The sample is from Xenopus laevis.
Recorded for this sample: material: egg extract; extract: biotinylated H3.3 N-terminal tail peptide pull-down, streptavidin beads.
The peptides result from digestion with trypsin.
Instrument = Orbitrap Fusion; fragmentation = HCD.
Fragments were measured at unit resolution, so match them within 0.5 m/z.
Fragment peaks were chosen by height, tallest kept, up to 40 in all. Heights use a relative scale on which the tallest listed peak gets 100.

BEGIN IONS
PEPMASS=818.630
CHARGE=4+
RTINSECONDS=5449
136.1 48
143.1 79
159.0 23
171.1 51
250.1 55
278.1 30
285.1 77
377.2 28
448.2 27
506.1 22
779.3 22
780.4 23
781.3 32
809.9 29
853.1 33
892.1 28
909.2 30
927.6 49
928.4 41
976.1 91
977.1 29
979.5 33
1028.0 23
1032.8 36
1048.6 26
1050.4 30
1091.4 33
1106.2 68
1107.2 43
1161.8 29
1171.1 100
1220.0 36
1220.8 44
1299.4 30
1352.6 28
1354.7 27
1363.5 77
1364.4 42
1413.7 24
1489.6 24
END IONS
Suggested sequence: AVNYVGAGTVEFIMDSKHNFYFMEMNTR
Match confidence: 99%
Mods: none
Molecular formula: C146H215N37O43S3
Calculated mass: 3270.4937 Da
Share of listed intensity explained: 56%
Bond coverage: 15 of 27
Measured neutral mass: 3270.491 Da
Residues the ladder does not order: A1-V2, G6-A7, G8-T9, V10-E11, M14-D15, S16-K17, N19-F20, M23-R28
Matched peaks: y15^2+ (976.1), a2 (143.1), b3 (285.1), y23^2+ (1363.5), y17^2+ (1106.2), b2 (171.1), Y immonium (136.1), y7 (928.4), y19^2+ (1220.0), y16^2+ (1032.8), y13^2+ (853.1), y8 (1091.4), y6 (781.3), y21^2+ (1299.4), y23^3+ (909.2), y18-H2O^2+ or y18-NH3^2+ (1161.8), b17^2+ (892.1), y10 (1352.6), b4 (448.2), y11 (1489.6)